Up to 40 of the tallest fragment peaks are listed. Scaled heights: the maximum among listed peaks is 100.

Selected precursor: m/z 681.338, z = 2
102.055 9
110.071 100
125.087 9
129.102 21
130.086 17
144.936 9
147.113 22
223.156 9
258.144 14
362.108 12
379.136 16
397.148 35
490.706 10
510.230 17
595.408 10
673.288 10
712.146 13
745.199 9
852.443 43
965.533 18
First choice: (+57.02)-DSHIYSINVEK
Confidence in the match: 20%
Competing matches: DSH(+57.02)IYSINVEK [15%]
Neutral mass: 1360.661 Da
Assignments under the best match: 147.113 (y1 +K), 852.443 (y7), 965.533 (y8 +I), 397.148 (b3 +(+57.02)-DSH), 510.230 (b4 +I), 673.288 (b5 +Y), 129.102 (y1-18), 130.086 (y1-17), 258.144 (y2-18), 379.136 (b3-18), 102.055 (E immonium), 110.071 (H immonium)

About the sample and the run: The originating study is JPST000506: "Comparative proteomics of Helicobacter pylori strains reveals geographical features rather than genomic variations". Sample conditions: organism: Helicobacter pylori. The sample was digested using trypsin.